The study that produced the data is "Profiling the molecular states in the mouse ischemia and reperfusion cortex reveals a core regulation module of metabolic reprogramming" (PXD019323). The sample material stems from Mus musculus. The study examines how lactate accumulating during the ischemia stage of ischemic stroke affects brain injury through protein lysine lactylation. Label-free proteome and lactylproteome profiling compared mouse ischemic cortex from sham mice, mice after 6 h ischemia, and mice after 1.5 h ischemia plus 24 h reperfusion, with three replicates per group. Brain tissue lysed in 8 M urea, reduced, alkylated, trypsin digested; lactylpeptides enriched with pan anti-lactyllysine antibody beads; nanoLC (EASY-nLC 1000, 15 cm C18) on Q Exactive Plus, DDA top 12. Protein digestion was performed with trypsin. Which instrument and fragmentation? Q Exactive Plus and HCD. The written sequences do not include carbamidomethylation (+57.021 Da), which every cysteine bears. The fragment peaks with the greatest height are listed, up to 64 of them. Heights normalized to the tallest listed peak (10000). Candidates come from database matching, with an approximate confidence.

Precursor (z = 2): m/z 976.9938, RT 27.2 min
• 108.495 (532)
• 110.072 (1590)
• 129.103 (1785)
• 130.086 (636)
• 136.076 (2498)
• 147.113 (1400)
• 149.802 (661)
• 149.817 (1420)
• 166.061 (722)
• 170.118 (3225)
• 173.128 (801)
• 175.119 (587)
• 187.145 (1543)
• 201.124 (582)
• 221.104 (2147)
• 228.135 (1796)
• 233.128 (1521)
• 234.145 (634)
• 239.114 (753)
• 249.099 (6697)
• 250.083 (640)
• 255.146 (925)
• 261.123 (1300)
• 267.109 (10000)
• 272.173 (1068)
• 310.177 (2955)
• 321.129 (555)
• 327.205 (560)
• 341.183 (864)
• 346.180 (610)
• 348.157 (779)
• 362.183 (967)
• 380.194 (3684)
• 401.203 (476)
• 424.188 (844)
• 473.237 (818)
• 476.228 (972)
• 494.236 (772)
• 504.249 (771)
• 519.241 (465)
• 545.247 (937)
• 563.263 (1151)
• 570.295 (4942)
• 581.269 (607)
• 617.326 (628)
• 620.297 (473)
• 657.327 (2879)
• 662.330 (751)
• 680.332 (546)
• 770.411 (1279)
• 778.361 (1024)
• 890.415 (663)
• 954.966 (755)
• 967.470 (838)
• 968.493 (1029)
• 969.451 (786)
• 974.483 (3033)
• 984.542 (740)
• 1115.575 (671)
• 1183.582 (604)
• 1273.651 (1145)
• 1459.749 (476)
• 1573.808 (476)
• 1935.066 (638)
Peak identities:
110.072,H immonium
129.103,y1-H2O
130.086,y1-NH3
136.076,Y immonium
147.113,y1
173.128,internal LS-CO
201.124,internal LS
228.135,internal IN
233.128,internal PY-CO
239.114,a2
249.099,b2-H2O
261.123,internal PY
267.109,b2
310.177,y2
346.180,internal MK(+86.04)
348.157,internal SPY
362.183,b3-H2O
380.194,b3
424.188,internal PYY
473.237,y3
476.228,b4-H2O
494.236,b4
504.249,internal SAMK(+86.04)
563.263,b5-H2O
570.295,y4
581.269,b5
657.327,y5
662.330,b6-H2O
680.332,b6
770.411,y6
968.493,p-NH3++
969.451,b9
984.542,y7
1115.575,y8
1183.582,b10
1273.651,y10
1459.749,y12
1573.808,y13
Putative peptide: EHINSVSAMK(+86.04)LSPYYK
Posterior probability: 0.90
Modifications: hydroxyisobutyrylation on K10
Formula: C88H137N21O27S
Theoretical neutral mass: 1951.9713 Da
Intensity explained: 71%
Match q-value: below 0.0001
Protein: Cytoplasmic dynein 1 heavy chain 1 (Dync1h1, Q9JHU4)
Position in protein: 1497-1512
Neutral mass: 1951.973 Da
Order not fixed by the main ion series: E1-H2, S7-A8